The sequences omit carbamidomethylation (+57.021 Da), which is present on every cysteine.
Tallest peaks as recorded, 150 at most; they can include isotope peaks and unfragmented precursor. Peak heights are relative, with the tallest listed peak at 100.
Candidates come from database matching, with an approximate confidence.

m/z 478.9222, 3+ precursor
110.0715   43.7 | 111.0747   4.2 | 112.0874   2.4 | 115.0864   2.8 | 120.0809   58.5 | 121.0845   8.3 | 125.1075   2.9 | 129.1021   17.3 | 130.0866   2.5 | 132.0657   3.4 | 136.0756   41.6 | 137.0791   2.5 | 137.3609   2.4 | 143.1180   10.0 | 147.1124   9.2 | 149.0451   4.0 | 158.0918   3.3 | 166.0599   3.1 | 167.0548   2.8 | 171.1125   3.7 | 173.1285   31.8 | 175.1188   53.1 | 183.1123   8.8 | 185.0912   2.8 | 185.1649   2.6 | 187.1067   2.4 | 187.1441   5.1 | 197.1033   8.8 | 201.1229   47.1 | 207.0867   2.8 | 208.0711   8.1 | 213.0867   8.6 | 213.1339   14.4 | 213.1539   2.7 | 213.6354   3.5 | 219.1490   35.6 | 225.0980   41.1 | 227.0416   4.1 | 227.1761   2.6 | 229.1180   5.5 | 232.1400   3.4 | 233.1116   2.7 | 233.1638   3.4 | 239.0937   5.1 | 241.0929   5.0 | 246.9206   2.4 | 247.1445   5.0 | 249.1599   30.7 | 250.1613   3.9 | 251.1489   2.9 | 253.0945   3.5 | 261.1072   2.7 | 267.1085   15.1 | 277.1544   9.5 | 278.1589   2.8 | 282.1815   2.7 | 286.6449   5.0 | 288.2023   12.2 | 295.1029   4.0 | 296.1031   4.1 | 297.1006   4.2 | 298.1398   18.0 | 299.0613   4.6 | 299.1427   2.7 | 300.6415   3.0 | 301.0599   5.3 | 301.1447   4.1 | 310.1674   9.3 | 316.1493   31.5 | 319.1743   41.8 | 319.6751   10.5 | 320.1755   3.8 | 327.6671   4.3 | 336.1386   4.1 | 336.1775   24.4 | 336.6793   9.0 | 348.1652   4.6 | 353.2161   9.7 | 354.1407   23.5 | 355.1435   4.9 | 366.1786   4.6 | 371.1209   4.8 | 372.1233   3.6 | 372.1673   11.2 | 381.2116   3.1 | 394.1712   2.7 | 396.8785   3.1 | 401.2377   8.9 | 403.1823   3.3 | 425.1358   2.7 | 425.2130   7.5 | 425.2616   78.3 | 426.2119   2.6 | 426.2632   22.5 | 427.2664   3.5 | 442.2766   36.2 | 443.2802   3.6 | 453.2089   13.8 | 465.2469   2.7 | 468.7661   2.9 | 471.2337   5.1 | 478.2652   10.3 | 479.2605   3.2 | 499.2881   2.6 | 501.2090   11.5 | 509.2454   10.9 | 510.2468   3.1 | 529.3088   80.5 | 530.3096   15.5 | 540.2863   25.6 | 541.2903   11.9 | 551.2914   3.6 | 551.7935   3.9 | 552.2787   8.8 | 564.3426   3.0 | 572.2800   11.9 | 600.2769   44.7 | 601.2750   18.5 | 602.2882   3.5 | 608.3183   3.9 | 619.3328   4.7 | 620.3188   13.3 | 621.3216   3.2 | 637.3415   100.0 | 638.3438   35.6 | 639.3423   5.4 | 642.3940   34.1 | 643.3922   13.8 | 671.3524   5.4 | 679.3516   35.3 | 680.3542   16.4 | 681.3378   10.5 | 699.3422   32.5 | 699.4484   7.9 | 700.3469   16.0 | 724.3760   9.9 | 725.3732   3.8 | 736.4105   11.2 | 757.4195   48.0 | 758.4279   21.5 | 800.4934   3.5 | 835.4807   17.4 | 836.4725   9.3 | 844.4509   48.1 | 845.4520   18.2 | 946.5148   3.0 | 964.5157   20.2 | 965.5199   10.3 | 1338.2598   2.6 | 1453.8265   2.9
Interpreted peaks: 175.1188 = y1 +R, 288.2023 = y2 +L, 425.2616 = y3 +H, 213.1339 = y3^2, 540.2863 = y4 +D, 637.3415 = y5 +P, 319.1743 = y5^2, 736.4105 = y6 +V, 835.4807 = y7 +V, 964.5157 = y8 +E, 551.2914 = y9^2 +H, 247.1445 = b2 +VF, 471.2337 = b4 +SH, 600.2769 = b5 +E, 300.6415 = b5^2, 699.3422 = b6 +V, 158.0918 = y1-NH3, 619.3328 = y5-H2O, 620.3188 = y5-NH3, 310.1674 = y5-H2O^2, 946.5148 = y8-H2O, 681.3378 = b6-H2O, 219.1490 = a2, 572.2800 = a5, 671.3524 = a6, 185.0912 = internal PD-CO, 197.1033 = internal SH-CO, 201.1229 = internal EV-CO, 207.0867 = internal SH-H2O, 213.0867 = internal PD, 225.0980 = internal SH, 229.1180 = internal EV, 251.1489 = internal HL, 253.0945 = internal DH, 267.1085 = internal HE, 348.1652 = internal HEV-H2O, 354.1407 = internal SHE, 366.1786 = internal HEV, 372.1673 = internal FSH, 453.2089 = internal SHEV, 465.2469 = internal HEVV, 501.2090 = internal FSHE, 110.0715 = imm H, 112.0874 = imm R-NH3, 120.0809 = imm F, 111.0747 = imm H 13C, 121.0845 = imm F 13C, 213.6354 = y3^2 13C, 319.6751 = y5^2 13C, 320.1755 = y5^2 13C2, 355.1435 = internal SHE 13C, 426.2632 = y3 13C, 427.2664 = y3 13C2, 541.2903 = y4 13C, 551.7935 = y9^2 13C, 601.2750 = b5 13C, 621.3216 = y5-NH3 13C, 638.3438 = y5 13C, 639.3423 = y5 13C2, 700.3469 = b6 13C, 965.5199 = y8 13C
Plausible peptides:
1) VFSHEVVPDHLR, 99%
Modified residues: none; Calculated mass: 1433.7415 Da; Precursor mass error: +2.2 ppm; Share of listed intensity explained: 54%; Bonds covered: 10 of 11; Protein: Mediator of RNA polymerase II transcription subunit 8 (MED8, Q96G25); Protein positions: 99-110; Protein's organism: Homo sapiens; Precursor neutral mass: 1433.745 Da; Stretches of unproven order: V1-F2

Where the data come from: Sample: Homo sapiens. Sample conditions: run type: fraction series; strain: MHCC97H; material: cells; health: hepatocellular carcinoma; method: Q Exactive, data-dependent LC-MS/MS. Fragmentation: HCD.